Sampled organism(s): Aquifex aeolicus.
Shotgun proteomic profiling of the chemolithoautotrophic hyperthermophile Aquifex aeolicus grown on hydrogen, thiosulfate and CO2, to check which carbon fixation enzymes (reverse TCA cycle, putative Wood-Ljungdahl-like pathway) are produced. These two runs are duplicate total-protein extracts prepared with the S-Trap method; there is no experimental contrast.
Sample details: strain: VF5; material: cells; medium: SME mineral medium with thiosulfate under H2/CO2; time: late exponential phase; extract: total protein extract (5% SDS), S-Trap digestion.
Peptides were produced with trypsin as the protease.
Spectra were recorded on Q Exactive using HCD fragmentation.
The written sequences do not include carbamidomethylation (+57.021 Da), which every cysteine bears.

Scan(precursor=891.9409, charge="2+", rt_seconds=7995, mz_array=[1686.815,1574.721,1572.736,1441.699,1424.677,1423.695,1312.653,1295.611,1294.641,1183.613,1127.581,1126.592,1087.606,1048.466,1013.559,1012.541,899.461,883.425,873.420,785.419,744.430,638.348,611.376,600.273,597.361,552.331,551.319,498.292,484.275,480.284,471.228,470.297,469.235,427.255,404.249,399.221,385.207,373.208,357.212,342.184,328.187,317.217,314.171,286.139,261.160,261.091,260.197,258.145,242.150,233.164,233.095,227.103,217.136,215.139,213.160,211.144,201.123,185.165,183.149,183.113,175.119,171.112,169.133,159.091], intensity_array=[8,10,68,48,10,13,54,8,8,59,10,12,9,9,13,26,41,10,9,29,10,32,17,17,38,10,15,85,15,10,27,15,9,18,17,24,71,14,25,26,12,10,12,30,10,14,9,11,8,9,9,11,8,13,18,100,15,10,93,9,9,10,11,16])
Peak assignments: int(GL) (171.11), a2 (183.15), b2 (211.14), int(ME-CO) (233.10), int(SGL) (258.15), y2 (260.20), int(ME) (261.09), y3 (317.22), b3 (342.18), y4 (404.25), b4 (471.23), y5 (551.32), b5 (600.27), y6 (638.35), y7 (785.42), prec-NH3^2+ (883.43), y8 (899.46), y9 (1012.54), y10 (1126.59), y11 (1183.61), y12-H2O (1294.64), y12-NH3 (1295.61), y12 (1312.65), y13-H2O (1423.70), y13-NH3 (1424.68), y13 (1441.70), y14 (1572.74)
Suggested sequence: PLMEEGNLNFSFSGLK - very strong, 99%
Modifications: none
Monoisotopic mass: 1781.8658 Da
Precursor mass error: +0.8 ppm
Intensity explained: 55%
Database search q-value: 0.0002
From protein: tRNA N6-adenosine threonylcarbamoyltransferase (tsaD, O66986)
Residues: 198-213
Organism: Aquifex aeolicus
Precursor neutral mass: 1781.867 Da